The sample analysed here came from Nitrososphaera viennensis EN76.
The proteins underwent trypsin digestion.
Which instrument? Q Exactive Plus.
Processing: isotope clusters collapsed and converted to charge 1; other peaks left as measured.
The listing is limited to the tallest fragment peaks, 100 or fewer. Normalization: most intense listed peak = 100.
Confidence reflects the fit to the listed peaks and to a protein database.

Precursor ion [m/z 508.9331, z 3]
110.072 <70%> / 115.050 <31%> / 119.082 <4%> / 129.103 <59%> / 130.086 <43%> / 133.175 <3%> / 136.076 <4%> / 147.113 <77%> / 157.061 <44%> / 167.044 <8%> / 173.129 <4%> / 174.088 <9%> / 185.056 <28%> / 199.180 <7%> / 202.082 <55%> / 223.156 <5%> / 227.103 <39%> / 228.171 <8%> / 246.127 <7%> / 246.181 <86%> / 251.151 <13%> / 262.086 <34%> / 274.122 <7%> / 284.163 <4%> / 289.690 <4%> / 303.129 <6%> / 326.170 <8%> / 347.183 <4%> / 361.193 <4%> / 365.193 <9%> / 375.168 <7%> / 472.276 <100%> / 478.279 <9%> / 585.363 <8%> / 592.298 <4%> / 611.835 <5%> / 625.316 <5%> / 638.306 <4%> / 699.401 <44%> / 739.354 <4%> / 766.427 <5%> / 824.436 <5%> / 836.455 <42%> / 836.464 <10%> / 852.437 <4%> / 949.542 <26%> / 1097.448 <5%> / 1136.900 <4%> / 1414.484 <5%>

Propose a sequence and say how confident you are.
1) SNTC(+57.02)ILHNLPEVK (0.99)

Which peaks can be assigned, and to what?
147.113 y1
246.181 y2
472.276 y4
585.363 y5
699.401 y6
836.464 y7
949.542 y8
611.835 y10²⁺
202.082 b2
303.129 b3
129.103 y1-H2O
130.086 y1-NH3
228.171 y2-H2O
185.056 b2-NH3
174.088 a2
223.156 LH-CO internal
227.103 PE internal
246.127 C(+57.02)I-CO internal
251.151 LH internal
262.086 TC(+57.02) internal
274.122 C(+57.02)I internal
326.170 PEV internal
365.193 LHN internal
375.168 TC(+57.02)I internal
478.279 ILHN internal
110.072 imm H

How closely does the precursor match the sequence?
Theoretical m/z 508.9328; mass error +0.6 ppm.

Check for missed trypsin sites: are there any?
The peptide contains none.

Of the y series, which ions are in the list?
y1, y2, y4, y5, y6, y7, y8 and y10.

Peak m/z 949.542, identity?
What appears at m/z 949.542 is y8, namely the last 8 residues (LHNLPEVK), charge 1+.